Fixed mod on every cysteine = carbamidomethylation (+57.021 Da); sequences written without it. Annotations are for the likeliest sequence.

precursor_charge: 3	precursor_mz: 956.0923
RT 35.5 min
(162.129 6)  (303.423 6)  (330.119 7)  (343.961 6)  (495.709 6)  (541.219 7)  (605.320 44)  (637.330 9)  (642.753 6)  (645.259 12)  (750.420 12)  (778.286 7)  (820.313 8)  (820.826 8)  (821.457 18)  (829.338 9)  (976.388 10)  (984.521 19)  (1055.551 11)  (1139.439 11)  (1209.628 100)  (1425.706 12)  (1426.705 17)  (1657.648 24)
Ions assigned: 637.330 [y5], 750.420 [y6], 821.457 [y7], 984.521 [y8], 1055.551 [y9], 1209.628 [y11], 605.320 [y11 2+], 1425.706 [y13], 645.259 [b5], 829.338 [b7], 976.388 [b8], 1139.439 [b9], 1657.648 [b15], 820.313 [b15-H2O 2+], 820.826 [b15-NH3 2+], 1426.705 [y13 isotope]
Hits:
* TYHENPSM(ox)YGSSASEPGAYAIDLFSR	90%
PTMs: oxidation on M8
Calculated monoisotopic mass: 2865.2552 Da
Precursor mass error: -0.0 ppm
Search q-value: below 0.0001
Measured neutral mass: 2865.255 Da
Residues whose order the peaks leave open: T1-N5, P6-S7, G10-A13, S14-E15, P16-G17, D22-R26

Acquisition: The analysed material came from Ferrimicrobium acidiphilum DSM 19497. Sample conditions: strain: DSM 19497; material: cells. Digestion enzyme: trypsin. Tandem mass spectra were obtained on Orbitrap Fusion by means of HCD fragmentation.